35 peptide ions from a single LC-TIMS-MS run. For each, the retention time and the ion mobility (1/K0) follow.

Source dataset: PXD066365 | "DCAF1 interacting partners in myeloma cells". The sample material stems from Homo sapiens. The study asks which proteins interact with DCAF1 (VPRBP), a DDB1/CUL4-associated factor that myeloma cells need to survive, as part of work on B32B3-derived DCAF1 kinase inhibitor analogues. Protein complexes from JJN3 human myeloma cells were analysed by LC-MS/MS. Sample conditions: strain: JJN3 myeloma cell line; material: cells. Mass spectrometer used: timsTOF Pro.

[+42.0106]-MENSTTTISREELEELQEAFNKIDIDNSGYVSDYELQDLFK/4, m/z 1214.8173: 117.5 min, 1/K0 1.221
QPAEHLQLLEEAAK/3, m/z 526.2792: 63.4 min, 1/K0 0.886
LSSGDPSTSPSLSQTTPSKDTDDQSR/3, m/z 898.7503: 46.9 min, 1/K0 0.951
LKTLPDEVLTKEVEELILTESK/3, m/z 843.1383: 107.8 min, 1/K0 0.982
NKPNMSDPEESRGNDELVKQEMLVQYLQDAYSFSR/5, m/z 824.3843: 100.5 min, 1/K0 1.037
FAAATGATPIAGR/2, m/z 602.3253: 50.1 min, 1/K0 0.889
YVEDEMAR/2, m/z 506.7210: 38.7 min, 1/K0 0.830
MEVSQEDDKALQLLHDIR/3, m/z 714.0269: 88.5 min, 1/K0 0.968
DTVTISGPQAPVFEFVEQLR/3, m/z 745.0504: 112.4 min, 1/K0 0.914
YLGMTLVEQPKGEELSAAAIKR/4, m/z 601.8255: 79.6 min, 1/K0 0.895
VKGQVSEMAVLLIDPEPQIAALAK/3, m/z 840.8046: 105.8 min, 1/K0 1.010
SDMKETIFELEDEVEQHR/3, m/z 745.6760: 94.1 min, 1/K0 0.960
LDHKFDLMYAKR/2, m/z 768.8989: 49.6 min, 1/K0 1.068
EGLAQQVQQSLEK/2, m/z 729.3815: 72.8 min, 1/K0 1.000
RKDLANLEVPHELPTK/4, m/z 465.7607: 58.0 min, 1/K0 0.826
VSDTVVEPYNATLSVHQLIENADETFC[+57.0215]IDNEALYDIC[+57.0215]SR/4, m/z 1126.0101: 110.4 min, 1/K0 1.214
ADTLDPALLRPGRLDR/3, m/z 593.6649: 68.7 min, 1/K0 0.815
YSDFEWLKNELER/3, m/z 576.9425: 94.5 min, 1/K0 0.863
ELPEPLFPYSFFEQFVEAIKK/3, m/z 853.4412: 118.8 min, 1/K0 1.016
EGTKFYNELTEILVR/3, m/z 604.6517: 98.0 min, 1/K0 0.836
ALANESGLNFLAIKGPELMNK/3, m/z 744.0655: 96.0 min, 1/K0 1.008
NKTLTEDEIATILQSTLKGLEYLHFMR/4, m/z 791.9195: 116.0 min, 1/K0 1.019
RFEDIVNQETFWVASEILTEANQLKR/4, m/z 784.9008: 115.2 min, 1/K0 0.999
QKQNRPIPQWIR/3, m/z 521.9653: 46.9 min, 1/K0 0.777
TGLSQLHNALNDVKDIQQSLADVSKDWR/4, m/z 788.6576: 106.5 min, 1/K0 1.008
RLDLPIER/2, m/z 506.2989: 54.7 min, 1/K0 0.883
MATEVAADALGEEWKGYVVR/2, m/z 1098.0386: 92.9 min, 1/K0 1.341
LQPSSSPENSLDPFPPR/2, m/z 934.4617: 77.8 min, 1/K0 1.099
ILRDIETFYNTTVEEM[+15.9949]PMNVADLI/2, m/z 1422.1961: 111.5 min, 1/K0 1.402
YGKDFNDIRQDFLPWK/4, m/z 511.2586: 90.3 min, 1/K0 0.854
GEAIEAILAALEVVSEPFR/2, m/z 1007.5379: 119.1 min, 1/K0 1.323
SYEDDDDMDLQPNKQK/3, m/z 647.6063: 47.8 min, 1/K0 0.866
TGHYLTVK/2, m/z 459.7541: 31.7 min, 1/K0 0.804
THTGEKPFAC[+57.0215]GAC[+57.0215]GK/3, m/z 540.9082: 37.5 min, 1/K0 0.836
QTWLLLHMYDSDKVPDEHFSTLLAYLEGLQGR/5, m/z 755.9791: 112.4 min, 1/K0 0.967